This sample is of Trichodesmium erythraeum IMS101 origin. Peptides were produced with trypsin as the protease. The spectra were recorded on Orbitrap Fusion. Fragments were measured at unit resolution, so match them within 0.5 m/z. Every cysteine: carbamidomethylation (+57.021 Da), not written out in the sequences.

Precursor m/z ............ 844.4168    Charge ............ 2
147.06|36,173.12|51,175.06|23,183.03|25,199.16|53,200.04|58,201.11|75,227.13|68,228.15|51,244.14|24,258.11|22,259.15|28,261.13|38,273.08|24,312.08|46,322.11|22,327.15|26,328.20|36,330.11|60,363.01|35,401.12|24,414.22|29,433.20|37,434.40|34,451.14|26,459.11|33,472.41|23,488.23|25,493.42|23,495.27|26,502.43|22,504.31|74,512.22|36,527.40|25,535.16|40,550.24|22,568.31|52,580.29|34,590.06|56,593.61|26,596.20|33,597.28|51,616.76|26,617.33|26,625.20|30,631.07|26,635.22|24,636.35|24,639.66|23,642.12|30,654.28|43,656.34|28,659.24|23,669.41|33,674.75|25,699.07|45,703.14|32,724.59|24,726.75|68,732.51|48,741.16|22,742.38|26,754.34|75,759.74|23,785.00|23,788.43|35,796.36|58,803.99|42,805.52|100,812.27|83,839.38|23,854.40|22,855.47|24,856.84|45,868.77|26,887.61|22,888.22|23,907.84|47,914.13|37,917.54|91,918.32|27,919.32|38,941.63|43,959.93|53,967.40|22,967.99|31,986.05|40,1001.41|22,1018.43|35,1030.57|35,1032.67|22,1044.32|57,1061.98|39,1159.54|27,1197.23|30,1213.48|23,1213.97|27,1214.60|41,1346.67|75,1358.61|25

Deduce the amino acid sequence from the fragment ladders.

The precursor ion (m/z 844.4168, charge 2+) has a neutral mass of 1686.819 Da.

y series, reading in from the C-terminus, initial value water plus a proton (19.018):
y1 147.06: +128.04 = K/Q
y2 261.13: +114.07 = N
y4 433.20: +172.07 = perhaps A + T, or D + G (order unknown)
y5 504.31: +71.11 = A
y6 617.33: +113.02 = L/I
y7 754.34: +137.01 = H
y8 917.54: +163.20 = Y
y9 1030.57: +113.03 = L/I
y10 1159.54: +128.97 = E
y12 1358.61: +199.07 = perhaps A + K/Q (order unknown)
From the end of the y ladder to the whole peptide (MH+): 329.22 = a gap (residues unknown)

Reading the b ions from the N-terminus, with a proton (1.007) as the start:
b2 201.11: +200.10 = perhaps A + E, or L/I + S, or T + V (order unknown)
b3 330.11: +129.00 = E
b4 401.12: +71.01 = A

From b 401.12, y 1159.54 and the neutral mass: 128.17 = K/Q

From these steps alone: [200.10 Da]EA(K/Q)ELYHLA[172.07 Da]N(K/Q). L = Leu or Ile.

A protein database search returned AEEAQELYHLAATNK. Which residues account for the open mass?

200.10 = AE (calculated 200.080)
172.07 = AT (calculated 172.085)
The whole peptide comes to 1686.821 Da, against 1686.819 measured.

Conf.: 99%
Labelled peaks: y8 (917.54), b2 (201.11), y7 (754.34), y5 (504.31), b3 (330.11), a2 (173.12), y2 (261.13), y4 (433.20), b5-NH3 (512.22), y1 (147.06), y9 (1030.57), y10²⁺ (580.29), y10 (1159.54), y6 (617.33), y12 (1358.61), b2-H2O (183.03), y2-NH3 (244.14), b4 (401.12)